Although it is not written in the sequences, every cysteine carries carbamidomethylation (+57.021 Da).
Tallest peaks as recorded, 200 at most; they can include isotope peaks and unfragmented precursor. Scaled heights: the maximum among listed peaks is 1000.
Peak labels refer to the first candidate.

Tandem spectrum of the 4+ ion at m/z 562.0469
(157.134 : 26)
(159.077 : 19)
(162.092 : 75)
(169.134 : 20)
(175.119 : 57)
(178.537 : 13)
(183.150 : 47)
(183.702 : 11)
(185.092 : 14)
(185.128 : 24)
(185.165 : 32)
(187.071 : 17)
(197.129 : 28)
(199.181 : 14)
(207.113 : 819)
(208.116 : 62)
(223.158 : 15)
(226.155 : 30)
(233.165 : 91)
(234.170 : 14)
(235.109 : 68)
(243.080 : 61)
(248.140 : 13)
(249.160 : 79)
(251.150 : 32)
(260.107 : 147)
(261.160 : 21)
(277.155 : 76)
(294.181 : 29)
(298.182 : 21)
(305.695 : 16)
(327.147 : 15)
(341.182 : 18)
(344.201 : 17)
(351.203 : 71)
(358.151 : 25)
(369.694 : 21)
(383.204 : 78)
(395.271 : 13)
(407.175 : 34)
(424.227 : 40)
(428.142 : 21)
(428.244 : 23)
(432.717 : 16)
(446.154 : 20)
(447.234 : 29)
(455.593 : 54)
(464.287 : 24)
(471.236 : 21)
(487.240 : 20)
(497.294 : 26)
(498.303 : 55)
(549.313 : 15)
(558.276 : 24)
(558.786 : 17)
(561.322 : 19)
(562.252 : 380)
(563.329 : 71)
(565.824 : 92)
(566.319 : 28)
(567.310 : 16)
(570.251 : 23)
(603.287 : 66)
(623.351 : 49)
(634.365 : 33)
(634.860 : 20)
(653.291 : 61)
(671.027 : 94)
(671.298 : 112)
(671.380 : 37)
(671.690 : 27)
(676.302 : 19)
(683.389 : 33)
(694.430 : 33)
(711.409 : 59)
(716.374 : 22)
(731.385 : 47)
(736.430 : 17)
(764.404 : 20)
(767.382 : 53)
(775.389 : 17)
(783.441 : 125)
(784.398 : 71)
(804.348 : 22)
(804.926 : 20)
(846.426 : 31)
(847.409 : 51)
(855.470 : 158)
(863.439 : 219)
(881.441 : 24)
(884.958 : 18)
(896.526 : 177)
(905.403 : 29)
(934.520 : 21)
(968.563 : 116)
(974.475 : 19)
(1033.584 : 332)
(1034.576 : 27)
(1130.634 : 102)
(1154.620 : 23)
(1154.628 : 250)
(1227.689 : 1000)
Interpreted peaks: 294.181 [y2 +FK], 351.203 [y3 +G], 464.287 [y4 +I], 783.441 [y7 +TAF], 896.526 [y8 +L], 1033.584 [y9 +H], 1130.634 [y10 +P], 565.824 [y10++], 1227.689 [y11 +P], 671.027 [y18+++], 235.109 [b2 +SF], 804.348 [b7], 905.403 [b8 +T], 558.276 [b10++ +LP], 277.155 [y2-NH3], 884.958 [y16-NH3++], 207.113 [a2], 223.158 [HL-CO internal], 226.155 [PK internal], 233.165 [FI-CO internal], 251.150 [HL internal], 261.160 [FI internal], 341.182 [PKD internal], 446.154 [DDNT internal], 570.251 [PKDDN internal], 671.298 [PKDDNT internal], 208.116 [a2 M+1], 234.170 [FI-CO internal M+1]
Possible peptides: {"SFPKDDNTLPPHLTAFIGFK": 0.99}
Modified residues: none | Elemental formula: C106H157N25O29 | Precursor error: +0.3 ppm | Intensity explained: 51% | Bond coverage: 11 of 19 | Measured neutral mass: 2244.158 Da

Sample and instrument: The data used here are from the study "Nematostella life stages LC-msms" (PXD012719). The specimen is from Nematostella vectensis. Eggs dejellied with cysteine; lysis in 8 M urea/ammonium bicarbonate, DTT/iodoacetamide, trypsin digestion, C18 StageTip desalting; nanoUHPLC 180-min gradient on 50 cm PepMap C18, Q Exactive Plus, data-dependent top-15 HCD. Digestion of the proteins employed trypsin. The peak lists were processed by MaxQuant, which moves fragments of known charge to their 1+ m/z.